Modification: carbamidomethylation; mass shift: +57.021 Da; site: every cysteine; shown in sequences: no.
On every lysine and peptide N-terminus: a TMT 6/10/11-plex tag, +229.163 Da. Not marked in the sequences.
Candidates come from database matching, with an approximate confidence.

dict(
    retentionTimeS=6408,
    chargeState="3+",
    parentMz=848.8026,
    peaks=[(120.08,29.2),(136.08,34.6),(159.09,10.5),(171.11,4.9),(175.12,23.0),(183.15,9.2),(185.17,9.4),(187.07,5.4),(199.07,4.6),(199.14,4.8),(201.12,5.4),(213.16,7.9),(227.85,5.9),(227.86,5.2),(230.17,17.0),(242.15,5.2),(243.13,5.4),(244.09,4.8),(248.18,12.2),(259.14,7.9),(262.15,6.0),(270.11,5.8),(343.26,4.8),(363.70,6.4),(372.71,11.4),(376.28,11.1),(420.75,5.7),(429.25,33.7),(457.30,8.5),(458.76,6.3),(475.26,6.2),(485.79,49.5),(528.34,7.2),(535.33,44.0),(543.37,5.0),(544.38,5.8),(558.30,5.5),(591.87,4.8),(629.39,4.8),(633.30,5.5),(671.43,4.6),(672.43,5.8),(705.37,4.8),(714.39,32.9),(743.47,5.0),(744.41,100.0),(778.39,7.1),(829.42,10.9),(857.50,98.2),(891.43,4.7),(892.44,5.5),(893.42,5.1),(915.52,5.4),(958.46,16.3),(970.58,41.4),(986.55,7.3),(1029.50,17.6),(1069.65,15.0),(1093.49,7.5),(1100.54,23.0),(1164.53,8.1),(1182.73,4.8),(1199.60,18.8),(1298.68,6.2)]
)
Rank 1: GAVATDIIVLVVAAEDGVM[Oxidation]AQTR
Certainty: 0.99
Mods: oxidation on M19; Explained intensity: 55%; Backbone bonds with an ion: 14 of 22; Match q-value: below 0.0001; Organism: Drosophila melanogaster; Residues the ladder does not order: G1-V3, A14-E15, G17-M19, A20-T22
Annotation: 175.12 y1+ +R, 475.26 y4+ +AQT, 778.39 y7+ +GVM[Oxidation], 893.42 y8+ +D, 1093.49 y10+ +AE, 1164.53 y11+ +A, 457.30 b3+ +GAV, 528.34 b4+ +A, 629.39 b5+ +T, 744.41 b6+ +D, 857.50 b7+ +I, 970.58 b8+ +I, 1069.65 b9+ +V, 1182.73 b10+ +L, 259.14 y2-NH3+, 558.30 y5-CH4SO+, 714.39 y7-CH4SO+, 829.42 y8-CH4SO+, 958.46 y9-CH4SO+, 1029.50 y10-CH4SO+, 1100.54 y11-CH4SO+, 1199.60 y12-CH4SO+, 1298.68 y13-CH4SO+, 242.15 AVA internal, 230.17 intact tag

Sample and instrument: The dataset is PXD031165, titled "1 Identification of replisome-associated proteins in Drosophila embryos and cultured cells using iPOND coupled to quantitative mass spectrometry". This sample is of Drosophila melanogaster origin. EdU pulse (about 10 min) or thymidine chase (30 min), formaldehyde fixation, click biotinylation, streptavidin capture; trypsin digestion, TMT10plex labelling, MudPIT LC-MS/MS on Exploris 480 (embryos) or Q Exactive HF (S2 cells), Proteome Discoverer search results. Enzyme: trypsin. Fragmented using HCD.